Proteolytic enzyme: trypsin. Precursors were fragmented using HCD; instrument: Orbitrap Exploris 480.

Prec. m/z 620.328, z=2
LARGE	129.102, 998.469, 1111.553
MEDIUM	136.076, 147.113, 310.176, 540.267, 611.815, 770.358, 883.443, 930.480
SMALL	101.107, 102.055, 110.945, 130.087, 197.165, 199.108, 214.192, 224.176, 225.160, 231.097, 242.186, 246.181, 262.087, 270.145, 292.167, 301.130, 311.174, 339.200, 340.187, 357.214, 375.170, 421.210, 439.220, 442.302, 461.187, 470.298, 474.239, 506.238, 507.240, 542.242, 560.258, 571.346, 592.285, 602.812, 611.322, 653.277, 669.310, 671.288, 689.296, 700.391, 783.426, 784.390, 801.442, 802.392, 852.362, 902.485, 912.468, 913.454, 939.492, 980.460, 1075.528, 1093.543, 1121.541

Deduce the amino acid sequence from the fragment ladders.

The precursor ion (m/z 620.328, charge 2+) has a neutral mass of 1238.641 Da.

The y-ion series, read from the C-terminus, with a start of 19.018 (water plus a proton):
y1 147.113: +128.095 = K
y2 310.176: +163.063 = Y
y3 439.220: +129.044 = E
y4 540.267: +101.047 = T
y5 669.310: +129.043 = E
y6 770.358: +101.048 = T
y7 883.443: +113.085 = L/I
y8 998.469: +115.026 = D
y9 1111.553: +113.084 = L/I
Last y ion to MH+: 128.10 = K

b ladder, starting at 1.007 for a proton, read from the N-terminus:
b2 242.186: +241.179 = possibly K + L/I
b3 357.214: +115.028 = D
b4 470.298: +113.084 = L/I
b5 571.346: +101.048 = T
b6 700.391: +129.045 = E
b7 801.442: +101.051 = T
b8 930.480: +129.038 = E
b9 1093.543: +163.063 = Y
From the final b ion to the full peptide (MH+, water subtracted): 128.10 = K

Matched to KLDITETEYK, 1238.639 Da calc. The masses do not tell L from I, so that choice is not read from the ladders.

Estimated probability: 99%
Fragment matches:
a1 101.11
immonium E 102.06
y1-H2O 129.10
y1-NH3 130.09
immonium Y 136.08
y1 147.11
a2 214.19
b2-H2O 224.18
b2-NH3 225.16
int(TE) 231.10
b2 242.19
y2-H2O 292.17
y2 310.18
b3-H2O 339.20
b3-NH3 340.19
b3 357.21
y3-H2O 421.21
y3 439.22
a4 442.30
int(TETE) 461.19
b4 470.30
y4 540.27
b5 571.35
p-H2O++ 611.32
p-NH3++ 611.82
y5 669.31
b6 700.39
y6 770.36
b7-H2O 783.43
b7 801.44
y7 883.44
a8 902.49
b8-H2O 912.47
b8-NH3 913.45
b8 930.48
y8-H2O 980.46
y8 998.47
b9-H2O 1075.53
b9 1093.54
y9 1111.55